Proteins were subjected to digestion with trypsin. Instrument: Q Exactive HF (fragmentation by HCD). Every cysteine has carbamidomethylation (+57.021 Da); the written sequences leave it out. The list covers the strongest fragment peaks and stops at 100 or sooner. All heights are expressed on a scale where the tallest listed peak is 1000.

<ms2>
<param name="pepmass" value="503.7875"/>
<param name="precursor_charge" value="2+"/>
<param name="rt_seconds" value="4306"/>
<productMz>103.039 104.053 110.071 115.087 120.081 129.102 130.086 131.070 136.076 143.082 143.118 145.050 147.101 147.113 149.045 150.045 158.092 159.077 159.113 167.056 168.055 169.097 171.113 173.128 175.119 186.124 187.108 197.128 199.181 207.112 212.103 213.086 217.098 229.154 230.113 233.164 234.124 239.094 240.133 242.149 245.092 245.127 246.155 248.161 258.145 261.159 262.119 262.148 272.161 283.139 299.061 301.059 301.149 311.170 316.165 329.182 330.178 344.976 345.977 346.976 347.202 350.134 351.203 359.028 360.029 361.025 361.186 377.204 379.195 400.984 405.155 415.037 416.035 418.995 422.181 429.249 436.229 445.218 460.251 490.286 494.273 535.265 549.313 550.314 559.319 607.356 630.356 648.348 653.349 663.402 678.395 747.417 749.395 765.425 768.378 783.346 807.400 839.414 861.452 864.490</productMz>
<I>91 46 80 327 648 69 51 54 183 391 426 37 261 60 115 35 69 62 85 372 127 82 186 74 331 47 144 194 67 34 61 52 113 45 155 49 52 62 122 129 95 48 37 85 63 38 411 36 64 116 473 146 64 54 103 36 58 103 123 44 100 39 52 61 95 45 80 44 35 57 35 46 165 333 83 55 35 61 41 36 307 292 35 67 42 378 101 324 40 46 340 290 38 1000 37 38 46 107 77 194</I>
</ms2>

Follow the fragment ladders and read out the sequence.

Precursor neutral mass is 1005.560 Da (m/z 503.7875, charge state 2+).

y ladder, read from the C-terminal end, beginning with water plus a proton (19.018):
y1 175.119: +156.101 = R
y2 246.155: +71.036 = A
y3 347.202: +101.047 = T
y4 494.273: +147.071 = F
y5 607.356: +113.083 = L/I
y6 678.395: +71.039 = A
y7 765.425: +87.030 = S
y8 864.490: +99.065 = V
Going from the last y ion to the whole peptide (MH+): 142.08 = perhaps A + A

Take a proton (1.007) as the start and read the b series from the N-terminus:
b2 143.082: +142.075 = perhaps A + A
b3 242.149: +99.067 = V
b4 329.182: +87.033 = S

These singly charged ions give only part of the sequence: [142.075]VSALFTAR. Each L may be isoleucine.

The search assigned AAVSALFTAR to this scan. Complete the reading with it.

Gap 142.075 -> AA (142.074)
Its calculated mass is 1005.561 Da, and the precursor gives 1005.560.

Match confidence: 99%
Ions assigned: 765.425 y7 | 120.081 imm F | 143.082 b2 | 607.356 y5 | 678.395 y6 | 175.119 y1 | 115.087 a2 | 494.273 y4 | 747.417 y7-H2O | 864.490 y8 | 242.149 b3 | 240.133 internal AVS-H2O | 347.202 y3 | 158.092 y1-NH3 | 272.161 internal SAL | 258.145 internal AVS | 330.178 y3-NH3 | 311.170 b4-H2O | 246.155 y2 | 329.182 b4